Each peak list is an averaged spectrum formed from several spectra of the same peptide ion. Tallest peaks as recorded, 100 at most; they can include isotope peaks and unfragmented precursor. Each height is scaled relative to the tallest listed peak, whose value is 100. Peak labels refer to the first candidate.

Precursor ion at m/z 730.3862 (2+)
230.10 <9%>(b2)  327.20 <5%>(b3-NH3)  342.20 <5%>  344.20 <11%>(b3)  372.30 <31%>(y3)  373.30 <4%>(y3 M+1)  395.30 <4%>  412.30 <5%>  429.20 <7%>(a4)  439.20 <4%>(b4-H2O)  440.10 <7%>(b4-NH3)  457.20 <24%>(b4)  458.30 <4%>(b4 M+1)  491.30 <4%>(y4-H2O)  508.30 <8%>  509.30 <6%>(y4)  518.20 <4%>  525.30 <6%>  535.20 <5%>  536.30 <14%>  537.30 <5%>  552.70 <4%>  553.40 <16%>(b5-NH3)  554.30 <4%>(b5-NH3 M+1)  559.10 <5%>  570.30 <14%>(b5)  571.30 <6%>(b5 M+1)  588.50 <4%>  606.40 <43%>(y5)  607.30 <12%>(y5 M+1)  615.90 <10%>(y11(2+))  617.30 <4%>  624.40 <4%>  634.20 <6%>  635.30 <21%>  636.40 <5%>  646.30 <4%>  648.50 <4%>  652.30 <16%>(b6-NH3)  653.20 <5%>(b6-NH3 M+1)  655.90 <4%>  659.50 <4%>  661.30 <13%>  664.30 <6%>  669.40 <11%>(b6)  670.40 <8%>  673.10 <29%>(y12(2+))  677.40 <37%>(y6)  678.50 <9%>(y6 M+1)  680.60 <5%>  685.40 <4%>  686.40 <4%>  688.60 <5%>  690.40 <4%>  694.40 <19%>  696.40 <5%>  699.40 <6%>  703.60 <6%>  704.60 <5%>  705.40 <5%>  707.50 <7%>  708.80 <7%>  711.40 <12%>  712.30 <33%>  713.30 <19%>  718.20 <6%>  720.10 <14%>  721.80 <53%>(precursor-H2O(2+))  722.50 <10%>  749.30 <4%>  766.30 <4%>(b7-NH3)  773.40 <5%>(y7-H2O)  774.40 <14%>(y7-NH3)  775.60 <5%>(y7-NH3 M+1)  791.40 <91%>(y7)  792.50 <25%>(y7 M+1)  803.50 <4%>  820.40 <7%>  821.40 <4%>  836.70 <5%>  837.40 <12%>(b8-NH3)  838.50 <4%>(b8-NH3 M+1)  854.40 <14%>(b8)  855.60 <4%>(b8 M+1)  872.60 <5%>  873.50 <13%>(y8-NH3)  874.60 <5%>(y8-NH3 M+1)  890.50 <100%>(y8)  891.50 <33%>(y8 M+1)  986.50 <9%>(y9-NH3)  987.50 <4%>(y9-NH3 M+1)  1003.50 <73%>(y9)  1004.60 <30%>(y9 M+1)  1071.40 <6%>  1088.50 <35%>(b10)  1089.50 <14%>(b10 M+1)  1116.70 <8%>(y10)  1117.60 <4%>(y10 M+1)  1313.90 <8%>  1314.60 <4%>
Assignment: DNNLLVNAPHPQK
Posterior probability: 0.99
Modifications: none | Explained intensity: 70% | Backbone bonds with an ion: 10 of 12 | Organism: Schizosaccharomyces pombe | Stretches of unproven order: P11-K13

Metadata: The sample originates from Schizosaccharomyces pombe. Fragmentation was done with CID. Expect fragment mass errors of up to 0.5 m/z.